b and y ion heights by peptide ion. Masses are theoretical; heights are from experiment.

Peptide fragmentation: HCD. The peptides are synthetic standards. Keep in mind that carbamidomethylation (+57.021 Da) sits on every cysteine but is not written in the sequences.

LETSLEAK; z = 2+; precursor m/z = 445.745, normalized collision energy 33
[648.3563 100] (y6),
[243.1339 41] (b2),
[777.3989 36] (y7),
[147.1128 30] (y1),
[218.1499 25] (y2),
[547.3086 17] (y5),
[347.1925 15] (y3),
[460.2766 9] (y4),
[431.2137 8] (b4)

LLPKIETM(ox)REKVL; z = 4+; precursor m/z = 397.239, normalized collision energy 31
[453.9270 100] (y11^3),
[631.8605 40] (y10^2),
[567.8130 36] (y9^2),
[132.1019 25] (y1),
[227.1754 16] (b2),
[511.2710 12] (y8^2),
[231.1703 11] (y2),
[1021.5347 8] (y8),
[491.6217 8] (y12^3),
[446.7497 7] (y7^2),
[421.5761 6] (y10^3),
[892.4921 6] (y7),
[359.2653 2] (y3)

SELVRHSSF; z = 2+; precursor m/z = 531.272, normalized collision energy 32
[217.0819 100] (b2),
[845.4628 96] (y7),
[732.3787 75] (y6),
[405.2169 55] (b7^2),
[633.3104 52] (y5),
[423.2350 45] (y7^2),
[585.3355 39] (b5),
[722.3944 38] (b6),
[448.7329 33] (b8^2),
[166.0863 32] (y1),
[330.1660 31] (b3),
[361.7008 30] (b6^2),
[253.1183 24] (y2),
[809.4265 16] (b7),
[477.2092 13] (y4),
[487.7563 12] (y8^2),
[896.4584 6] (b8),
[340.1503 5] (y3),
[974.5054 5] (y8),
[366.6930 5] (y6^2),
[429.2344 3] (b4)

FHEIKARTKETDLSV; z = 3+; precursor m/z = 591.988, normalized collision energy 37
[285.1346 100] (b2),
[205.1183 54] (y2),
[414.1772 51] (b3),
[118.0863 32] (y1),
[728.8808 26] (b12^2),
[655.3562 16] (b5),
[785.4229 8] (b13^2),
[527.2612 7] (b4),
[620.8435 7] (b10^2),
[745.4147 5] (y13^2),
[671.3673 5] (b11^2),
[828.9388 4] (b14^2),
[556.3222 3] (b9^2)

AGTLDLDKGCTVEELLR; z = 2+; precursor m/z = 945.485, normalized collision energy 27
[1076.5405 100] (y9),
[1319.6624 54] (y11),
[1204.6354 49] (y10),
[716.8768 35] (y12^2),
[881.4562 30] (y15^2),
[686.3356 29] (b7),
[774.3903 28] (y13^2),
[458.2245 27] (b5),
[1547.7734 23] (y13),
[830.9324 22] (y14^2),
[1432.7465 18] (y12),
[814.4305 17] (b8),
[1019.5190 15] (y8),
[659.3723 14] (y5),
[571.3086 14] (b6),
[175.1190 14] (y1),
[230.1135 14] (b3),
[859.4883 13] (y7),
[401.2871 13] (y3),
[602.8214 12] (y10^2),
[660.3348 11] (y11^2),
[530.3297 11] (y4),
[909.9669 10] (y16^2),
[871.4520 10] (b9),
[1715.8521 7] (b16),
[1489.6840 7] (b14),
[343.1976 7] (b4),
[745.3456 7] (b14^2),
[758.4407 6] (y6),
[1031.4827 5] (b10),
[1231.5988 5] (b12),
[1602.7679 4] (b15),
[1360.6414 4] (b13),
[288.2030 4] (y2)